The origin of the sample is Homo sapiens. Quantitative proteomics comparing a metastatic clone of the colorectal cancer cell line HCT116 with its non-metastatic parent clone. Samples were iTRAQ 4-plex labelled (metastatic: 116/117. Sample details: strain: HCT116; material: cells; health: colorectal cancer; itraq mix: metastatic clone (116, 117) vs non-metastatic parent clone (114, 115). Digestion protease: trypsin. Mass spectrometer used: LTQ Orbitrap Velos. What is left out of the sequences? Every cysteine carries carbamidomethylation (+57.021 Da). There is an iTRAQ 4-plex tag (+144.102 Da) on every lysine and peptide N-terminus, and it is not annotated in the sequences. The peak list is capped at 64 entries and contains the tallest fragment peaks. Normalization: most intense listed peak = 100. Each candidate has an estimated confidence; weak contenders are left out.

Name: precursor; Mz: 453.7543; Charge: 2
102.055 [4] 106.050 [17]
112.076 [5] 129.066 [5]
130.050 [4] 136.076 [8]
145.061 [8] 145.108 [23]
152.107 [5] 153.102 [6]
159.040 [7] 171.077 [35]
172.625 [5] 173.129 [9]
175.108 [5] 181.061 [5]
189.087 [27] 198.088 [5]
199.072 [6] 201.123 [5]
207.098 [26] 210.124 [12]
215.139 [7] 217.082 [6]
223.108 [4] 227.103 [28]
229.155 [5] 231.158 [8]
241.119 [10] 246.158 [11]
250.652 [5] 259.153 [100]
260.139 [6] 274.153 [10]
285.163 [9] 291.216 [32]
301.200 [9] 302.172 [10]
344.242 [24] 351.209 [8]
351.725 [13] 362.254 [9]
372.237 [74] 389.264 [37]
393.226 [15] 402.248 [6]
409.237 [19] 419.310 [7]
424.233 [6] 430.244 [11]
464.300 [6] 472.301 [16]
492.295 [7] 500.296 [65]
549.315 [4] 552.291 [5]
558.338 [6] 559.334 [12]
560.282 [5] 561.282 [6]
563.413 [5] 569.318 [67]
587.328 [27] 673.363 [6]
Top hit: NIQSLTS (prob. 50%); NIQSITS (prob. 50%)
The I/L forms fit the peaks equally well.
Precursor neutral mass: 905.494 Da
Annotated peaks under the best match: 106.050 y_1, 145.108 tag ion, 173.129 int SL-28, 189.087 y_2-18, 201.123 int SL, 207.098 y_2, 215.139 int LT, 231.158 a_1, 259.153 b_1, 302.172 y_3-18, 344.242 a_2, 372.237 b_2, 472.301 a_3, 500.296 b_3, 559.334 a_4, 569.318 b_4-18, 587.328 b_4